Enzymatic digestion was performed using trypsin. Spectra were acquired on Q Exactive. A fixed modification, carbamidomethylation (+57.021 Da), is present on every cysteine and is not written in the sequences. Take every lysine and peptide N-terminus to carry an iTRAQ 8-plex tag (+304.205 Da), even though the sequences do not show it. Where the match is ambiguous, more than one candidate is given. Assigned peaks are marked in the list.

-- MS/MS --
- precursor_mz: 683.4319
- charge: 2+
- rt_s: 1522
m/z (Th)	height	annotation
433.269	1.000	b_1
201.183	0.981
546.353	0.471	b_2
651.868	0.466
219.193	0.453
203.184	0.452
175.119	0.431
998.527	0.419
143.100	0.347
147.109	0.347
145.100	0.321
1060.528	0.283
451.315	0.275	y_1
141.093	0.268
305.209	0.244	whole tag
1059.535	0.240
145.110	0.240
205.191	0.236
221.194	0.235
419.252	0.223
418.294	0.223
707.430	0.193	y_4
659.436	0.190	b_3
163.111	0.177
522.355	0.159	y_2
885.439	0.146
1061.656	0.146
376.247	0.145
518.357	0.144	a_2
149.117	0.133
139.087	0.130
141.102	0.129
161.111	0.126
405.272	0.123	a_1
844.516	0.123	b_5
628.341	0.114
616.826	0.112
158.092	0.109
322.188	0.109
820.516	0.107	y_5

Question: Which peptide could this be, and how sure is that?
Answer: QIIGQAK
P(correct): 98%